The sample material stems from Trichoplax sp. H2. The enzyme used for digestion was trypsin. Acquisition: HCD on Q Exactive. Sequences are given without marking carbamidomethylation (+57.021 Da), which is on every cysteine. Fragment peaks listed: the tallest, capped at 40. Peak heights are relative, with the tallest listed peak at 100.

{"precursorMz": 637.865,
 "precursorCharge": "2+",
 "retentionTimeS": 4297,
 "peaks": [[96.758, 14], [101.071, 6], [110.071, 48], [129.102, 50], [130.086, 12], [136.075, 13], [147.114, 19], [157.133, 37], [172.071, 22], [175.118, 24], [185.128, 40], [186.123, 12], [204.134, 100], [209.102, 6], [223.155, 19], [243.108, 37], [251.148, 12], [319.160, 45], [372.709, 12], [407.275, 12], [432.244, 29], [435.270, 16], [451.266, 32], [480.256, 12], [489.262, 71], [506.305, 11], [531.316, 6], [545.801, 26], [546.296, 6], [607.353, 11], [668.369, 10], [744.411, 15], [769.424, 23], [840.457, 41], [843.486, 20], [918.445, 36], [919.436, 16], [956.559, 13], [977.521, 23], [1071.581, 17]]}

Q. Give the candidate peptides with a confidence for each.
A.
1. ALLHATHVIDGK, probability 0.99

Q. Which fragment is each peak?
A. y1 +K 147.114 | y2 +G 204.134 | y3 +D 319.160 | y4 +I 432.244 | y5 +V 531.316 | y6 +H 668.369 | y7 +T 769.424 | y8 +A 840.457 | y9 +H 977.521 | y9^2+ 489.262 | y10^2+ +L 545.801 | b2 +AL 185.128 | b4 +LH 435.270 | b5 +A 506.305 | b6 +T 607.353 | b7 +H 744.411 | b7^2+ 372.709 | b8 +V 843.486 | b9 +I 956.559 | b10 +D 1071.581 | y1-H2O 129.102 | y1-NH3 130.086 | y2-H2O 186.123 | y9-H2O^2+ 480.256 | a2 157.133 | a4 407.275 | int HA 209.102 | int LH-CO 223.155 | int LH 251.148 | int THVI 451.266 | immonium H 110.071

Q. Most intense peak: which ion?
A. The signal at m/z 204.134 corresponds to y2, namely the last 2 residues (GK), charge 1+.

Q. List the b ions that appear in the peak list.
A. b2, b4, b5, b6, b7, b8, b9 and b10.